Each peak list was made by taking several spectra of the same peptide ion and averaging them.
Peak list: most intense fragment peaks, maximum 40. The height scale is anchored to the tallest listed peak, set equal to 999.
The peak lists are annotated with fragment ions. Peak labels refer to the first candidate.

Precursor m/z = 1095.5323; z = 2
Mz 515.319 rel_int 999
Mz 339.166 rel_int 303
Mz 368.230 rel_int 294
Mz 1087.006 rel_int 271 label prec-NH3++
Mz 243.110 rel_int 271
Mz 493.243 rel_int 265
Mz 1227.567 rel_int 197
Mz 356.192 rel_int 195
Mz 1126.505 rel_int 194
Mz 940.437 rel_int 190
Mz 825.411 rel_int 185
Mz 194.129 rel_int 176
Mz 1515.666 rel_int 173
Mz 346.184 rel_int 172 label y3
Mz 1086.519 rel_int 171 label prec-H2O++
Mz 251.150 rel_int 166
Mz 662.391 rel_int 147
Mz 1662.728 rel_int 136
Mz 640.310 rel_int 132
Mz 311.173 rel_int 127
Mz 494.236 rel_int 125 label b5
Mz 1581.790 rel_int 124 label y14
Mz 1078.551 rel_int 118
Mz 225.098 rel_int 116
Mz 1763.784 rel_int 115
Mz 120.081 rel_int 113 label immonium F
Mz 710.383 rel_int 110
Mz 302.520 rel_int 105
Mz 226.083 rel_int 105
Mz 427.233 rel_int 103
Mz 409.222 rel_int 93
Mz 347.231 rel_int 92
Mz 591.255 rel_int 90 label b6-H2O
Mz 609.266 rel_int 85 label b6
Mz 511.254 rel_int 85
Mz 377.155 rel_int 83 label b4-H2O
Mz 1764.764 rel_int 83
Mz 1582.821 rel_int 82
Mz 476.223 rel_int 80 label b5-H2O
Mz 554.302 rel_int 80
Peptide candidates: {"EAGHVDGPEEFHLVIVDNGR": "low, 60%"}

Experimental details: The sample under study is from Escherichia coli. Peptides were fragmented with HCD.